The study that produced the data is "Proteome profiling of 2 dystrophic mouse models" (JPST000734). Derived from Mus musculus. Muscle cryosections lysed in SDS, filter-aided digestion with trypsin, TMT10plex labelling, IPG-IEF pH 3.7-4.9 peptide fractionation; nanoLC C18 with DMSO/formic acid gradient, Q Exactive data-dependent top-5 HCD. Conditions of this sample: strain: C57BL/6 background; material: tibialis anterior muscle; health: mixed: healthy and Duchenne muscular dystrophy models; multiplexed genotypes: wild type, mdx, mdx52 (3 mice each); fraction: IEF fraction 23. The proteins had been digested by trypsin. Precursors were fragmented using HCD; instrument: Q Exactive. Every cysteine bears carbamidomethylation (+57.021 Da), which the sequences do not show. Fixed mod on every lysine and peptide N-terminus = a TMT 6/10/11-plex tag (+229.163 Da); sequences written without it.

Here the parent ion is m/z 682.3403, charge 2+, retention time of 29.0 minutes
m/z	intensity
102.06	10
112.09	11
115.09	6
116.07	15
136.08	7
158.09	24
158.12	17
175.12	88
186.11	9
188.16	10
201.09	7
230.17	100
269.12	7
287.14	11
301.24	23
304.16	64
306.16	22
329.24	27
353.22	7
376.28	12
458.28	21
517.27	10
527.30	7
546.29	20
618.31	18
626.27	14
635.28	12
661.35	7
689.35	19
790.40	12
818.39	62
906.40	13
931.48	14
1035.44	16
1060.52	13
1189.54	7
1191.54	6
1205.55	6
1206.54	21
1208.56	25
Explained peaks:
mz,ion
230.17,intact tag
175.12,y1
304.16,y2
818.39,b5
329.24,b1
158.09,y1-NH3
301.24,a1
458.28,b2
546.29,y4
689.35,b4
618.31,b3
1035.44,y8
931.48,b6
906.40,y7
1060.52,b7
790.40,a5
287.14,y2-NH3
112.09,imm. R-NH3
102.06,imm. E
201.09,int(AE)
661.35,a4
Proposed sequence: VECAEIEER
Conf.: 0.99
Mods: only the fixed ones; Calculated monoisotopic mass: 1362.6652 Da; Mass error: +0.6 ppm; Share of listed intensity explained: 72%; Protein match: GA-binding protein subunit beta-1 (Gabpb1, Q00420); Protein positions: 327-335; Protein's organism: Mus musculus; Order not shown by the fragments: none